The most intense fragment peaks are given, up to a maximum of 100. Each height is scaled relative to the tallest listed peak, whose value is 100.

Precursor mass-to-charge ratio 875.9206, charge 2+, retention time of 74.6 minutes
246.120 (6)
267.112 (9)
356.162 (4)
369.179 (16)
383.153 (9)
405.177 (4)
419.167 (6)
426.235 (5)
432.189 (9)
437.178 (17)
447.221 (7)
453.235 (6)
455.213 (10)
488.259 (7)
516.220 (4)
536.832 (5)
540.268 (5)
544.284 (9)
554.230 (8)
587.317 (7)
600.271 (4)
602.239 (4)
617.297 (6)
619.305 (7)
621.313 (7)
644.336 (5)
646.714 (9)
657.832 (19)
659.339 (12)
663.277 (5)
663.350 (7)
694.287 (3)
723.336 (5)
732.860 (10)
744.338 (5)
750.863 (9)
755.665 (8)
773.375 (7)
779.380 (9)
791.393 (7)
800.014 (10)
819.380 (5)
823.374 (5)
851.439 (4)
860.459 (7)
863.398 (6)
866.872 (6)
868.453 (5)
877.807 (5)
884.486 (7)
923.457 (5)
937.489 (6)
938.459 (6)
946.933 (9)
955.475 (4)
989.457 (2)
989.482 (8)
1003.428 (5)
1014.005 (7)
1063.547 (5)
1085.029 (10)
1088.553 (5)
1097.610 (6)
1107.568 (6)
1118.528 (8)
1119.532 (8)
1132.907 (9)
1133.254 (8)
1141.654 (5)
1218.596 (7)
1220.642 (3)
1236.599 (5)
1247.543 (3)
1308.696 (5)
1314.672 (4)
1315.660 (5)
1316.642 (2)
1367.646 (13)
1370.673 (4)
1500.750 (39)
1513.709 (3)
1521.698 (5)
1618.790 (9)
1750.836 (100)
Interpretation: YSWPVEEIQDSIER [0.99]
Chemical formula: C78H115N19O27
Calculated mass: 1749.8210 Da
Error: +3.2 ppm
Cleavages seen: 7 of 13
Protein match: Anaerobic ribonucleoside-triphosphate reductase (Fjoh_4058, A5FCK4)
Position in protein: 51-64
Observed mass: 1749.827 Da
Residues the ladder does not order: Y1-S2, P4-V5, I8-Q9, S11-R14
Peak identities: 619.31: y5; 860.46: y7; 989.48: y8; 1118.53: y9; 1314.67: y11; 657.83: y11(2+); 1500.75: y12; 750.86: y12(2+); 437.18: b3; 1247.54: b10; 419.17: b3-H2O; 516.22: b4-H2O; 744.34: b6-H2O; 1750.84: parent; 1119.53: y9 isotope

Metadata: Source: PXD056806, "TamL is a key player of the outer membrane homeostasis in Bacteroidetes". Sample species: Flavobacterium johnsoniae. Conditions of this sample: medium: CYE medium. Enzyme: trypsin. Instrument: timsTOF Pro.